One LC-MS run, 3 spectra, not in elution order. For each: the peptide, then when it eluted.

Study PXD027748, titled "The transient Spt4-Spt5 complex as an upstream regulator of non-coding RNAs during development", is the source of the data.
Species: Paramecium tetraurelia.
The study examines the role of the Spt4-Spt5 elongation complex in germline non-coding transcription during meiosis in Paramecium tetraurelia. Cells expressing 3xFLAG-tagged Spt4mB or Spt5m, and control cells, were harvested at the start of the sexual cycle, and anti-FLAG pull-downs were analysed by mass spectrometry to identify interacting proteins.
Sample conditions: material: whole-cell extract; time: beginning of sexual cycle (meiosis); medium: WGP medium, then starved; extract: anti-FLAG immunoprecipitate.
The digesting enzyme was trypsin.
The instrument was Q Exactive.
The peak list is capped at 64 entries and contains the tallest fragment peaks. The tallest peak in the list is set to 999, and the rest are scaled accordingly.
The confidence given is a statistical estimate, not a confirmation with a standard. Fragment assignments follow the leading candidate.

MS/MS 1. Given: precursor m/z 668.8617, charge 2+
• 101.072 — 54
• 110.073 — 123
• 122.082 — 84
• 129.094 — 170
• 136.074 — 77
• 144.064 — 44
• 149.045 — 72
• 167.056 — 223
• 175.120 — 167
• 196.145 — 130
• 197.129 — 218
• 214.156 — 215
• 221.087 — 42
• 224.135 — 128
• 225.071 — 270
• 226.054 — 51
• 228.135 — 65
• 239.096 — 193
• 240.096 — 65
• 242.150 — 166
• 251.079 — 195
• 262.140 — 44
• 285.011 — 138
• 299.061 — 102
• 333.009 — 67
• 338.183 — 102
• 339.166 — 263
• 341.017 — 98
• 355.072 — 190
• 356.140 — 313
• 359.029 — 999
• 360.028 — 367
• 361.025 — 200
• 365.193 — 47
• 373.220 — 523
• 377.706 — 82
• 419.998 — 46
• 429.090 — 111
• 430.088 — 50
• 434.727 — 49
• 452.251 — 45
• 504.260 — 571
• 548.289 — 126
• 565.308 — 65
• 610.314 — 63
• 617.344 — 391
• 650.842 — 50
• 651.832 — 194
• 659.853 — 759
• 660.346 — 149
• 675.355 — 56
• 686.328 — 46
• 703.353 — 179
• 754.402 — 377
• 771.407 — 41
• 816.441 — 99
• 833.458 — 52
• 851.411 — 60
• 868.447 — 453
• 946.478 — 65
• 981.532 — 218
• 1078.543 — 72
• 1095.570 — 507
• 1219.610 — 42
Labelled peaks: y1 at 175.120 | y3 at 373.220 | y4 at 504.260 | y5 at 617.344 | y6 at 754.402 | y6^2 at 377.706 | y7 at 868.447 | y7^2 at 434.727 | y8 at 981.532 | y9 at 1095.570 | y9^2 at 548.289 | b2 at 242.150 | b7 at 833.458 | y9-17 at 1078.543 | b3-18 at 338.183 | b3-17 at 339.166 | b4-17 at 452.251 | b5-18 at 565.308 | b6-17 at 703.353 | b7-17 at 816.441 | a1 at 101.072 | a2 at 214.156 | p-18^2 at 659.853 | p-17^2 at 660.346 | LN internal at 228.135 | LNH internal at 365.193 | immonium H at 110.073
What it could be:
* QLNLNHIMPTR (confidence 99%)
Elution time: 72.4 minutes

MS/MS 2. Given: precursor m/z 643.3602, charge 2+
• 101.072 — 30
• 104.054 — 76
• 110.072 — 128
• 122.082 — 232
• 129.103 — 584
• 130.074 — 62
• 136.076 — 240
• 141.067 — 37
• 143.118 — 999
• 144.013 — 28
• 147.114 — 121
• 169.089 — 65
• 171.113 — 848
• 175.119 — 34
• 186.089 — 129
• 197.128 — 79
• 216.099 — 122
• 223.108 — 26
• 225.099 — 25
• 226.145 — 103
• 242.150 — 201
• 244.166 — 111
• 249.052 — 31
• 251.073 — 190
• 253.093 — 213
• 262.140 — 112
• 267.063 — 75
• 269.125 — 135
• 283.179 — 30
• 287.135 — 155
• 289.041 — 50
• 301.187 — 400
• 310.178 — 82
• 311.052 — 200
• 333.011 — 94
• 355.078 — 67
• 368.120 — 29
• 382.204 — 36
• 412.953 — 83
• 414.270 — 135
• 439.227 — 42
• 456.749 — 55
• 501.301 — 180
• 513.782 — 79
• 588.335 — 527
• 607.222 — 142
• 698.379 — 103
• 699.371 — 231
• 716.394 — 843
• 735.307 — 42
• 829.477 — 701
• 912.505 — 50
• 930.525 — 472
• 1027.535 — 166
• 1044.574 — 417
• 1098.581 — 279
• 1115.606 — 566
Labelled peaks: y1 at 147.114 | y2 at 244.166 | y3 at 301.187 | y4 at 414.270 | y5 at 501.301 | y6 at 588.335 | y7 at 716.394 | y8 at 829.477 | y9 at 930.525 | y10 at 1044.574 | y11 at 1115.606 | b2 at 171.113 | b3 at 242.150 | b7 at 698.379 | y1-18 at 129.103 | y3-18 at 283.179 | y7-17 at 699.371 | y10-17 at 1027.535 | y10-18^2 at 513.782 | y11-17 at 1098.581 | b5-18 at 439.227 | a2 at 143.118 | AN internal at 186.089 | NT internal at 216.099 | ANT-18 internal at 269.125 | ANT internal at 287.135 | immonium Q at 101.072
What it could be:
* AVANTLQSSLGPK (confidence 99%)
Elution time: 57.2 minutes

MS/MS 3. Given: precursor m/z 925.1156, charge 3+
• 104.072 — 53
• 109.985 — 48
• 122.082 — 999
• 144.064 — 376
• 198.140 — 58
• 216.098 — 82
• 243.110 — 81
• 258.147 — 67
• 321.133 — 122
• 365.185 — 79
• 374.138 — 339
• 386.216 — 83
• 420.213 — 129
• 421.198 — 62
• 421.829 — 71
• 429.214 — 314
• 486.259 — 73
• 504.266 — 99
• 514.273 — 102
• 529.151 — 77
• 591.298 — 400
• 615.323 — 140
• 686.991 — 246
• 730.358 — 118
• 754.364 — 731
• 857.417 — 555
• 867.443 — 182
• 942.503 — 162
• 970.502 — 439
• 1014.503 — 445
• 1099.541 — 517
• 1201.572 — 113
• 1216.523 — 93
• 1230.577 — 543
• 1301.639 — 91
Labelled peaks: y4 at 504.266 | y5 at 591.298 | y6 at 754.364 | y7 at 867.443 | y8 at 1014.503 | y10 at 1230.577 | b3 at 386.216 | b4 at 514.273 | b5 at 615.323 | b6^2 at 365.185 | b7 at 857.417 | b7^2 at 429.214 | b8 at 970.502 | b9 at 1099.541 | b11 at 1301.639 | y2-18 at 258.147 | y4-18 at 486.259 | b7-18^2 at 420.213 | a8 at 942.503 | TN internal at 216.098 | NQ internal at 243.110
What it could be:
* TRQQTNQIETTNQSEFIYSDIEK (confidence 99%)
Elution time: 76.8 minutes